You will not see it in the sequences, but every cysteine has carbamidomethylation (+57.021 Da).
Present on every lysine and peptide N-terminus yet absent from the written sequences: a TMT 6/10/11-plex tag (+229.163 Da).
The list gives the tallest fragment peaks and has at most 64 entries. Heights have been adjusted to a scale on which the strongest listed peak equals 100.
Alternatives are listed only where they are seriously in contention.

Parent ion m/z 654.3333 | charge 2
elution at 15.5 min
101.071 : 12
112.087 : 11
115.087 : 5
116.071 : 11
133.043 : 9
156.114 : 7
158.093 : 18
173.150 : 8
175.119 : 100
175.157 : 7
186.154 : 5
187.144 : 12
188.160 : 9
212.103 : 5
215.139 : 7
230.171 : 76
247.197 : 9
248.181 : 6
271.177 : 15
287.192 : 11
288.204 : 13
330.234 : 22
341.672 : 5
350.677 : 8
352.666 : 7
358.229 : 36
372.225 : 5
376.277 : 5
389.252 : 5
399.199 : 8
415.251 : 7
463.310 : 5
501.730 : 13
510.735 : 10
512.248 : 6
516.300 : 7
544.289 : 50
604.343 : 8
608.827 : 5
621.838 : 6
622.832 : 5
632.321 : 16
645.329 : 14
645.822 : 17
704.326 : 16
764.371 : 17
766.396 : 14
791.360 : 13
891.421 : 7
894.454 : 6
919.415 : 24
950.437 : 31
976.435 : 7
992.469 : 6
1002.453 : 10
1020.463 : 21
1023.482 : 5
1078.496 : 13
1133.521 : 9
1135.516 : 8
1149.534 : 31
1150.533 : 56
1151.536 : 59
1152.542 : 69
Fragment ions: {"imm Q": 101.071, "imm R-NH3": 112.087, "imm C(cam)": 133.043, "y1-NH3": 158.093, "y1": 175.119, "TI-CO internal": 187.144, "TI internal": 215.139, "whole tag": 230.171, "y2-NH3": 271.177, "y2": 288.204, "a1": 330.234, "b1": 358.229, "y3-NH3": 372.225, "y3": 389.252, "b2": 415.251, "a3": 516.300, "b3": 544.289, "y5": 604.343, "precursor-H2O^2": 645.329, "precursor-NH3^2": 645.822, "b4": 704.326, "y6": 764.371, "b5": 791.360, "a6": 891.421, "b6": 919.415, "y8": 950.437, "a7": 992.469, "b7-H2O": 1002.453, "b7": 1020.463}
Top hit: QGECSQTIR (almost certain, 99%)
Modifications: only the fixed ones
Theoretical neutral mass: 1306.6502 Da
Explained intensity: 56%
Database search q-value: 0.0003
Protein match: Phospholipase A2-activating protein (PLAA, I3K716)
Stretches of unproven order: none

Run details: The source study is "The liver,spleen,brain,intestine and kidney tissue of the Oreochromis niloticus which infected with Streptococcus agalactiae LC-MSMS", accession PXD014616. In terms of species, the sample is from Oreochromis niloticus niloticus. Recorded for this sample: fraction: 5. Digested with trypsin. Instrument: Q Exactive; fragmentation: HCD.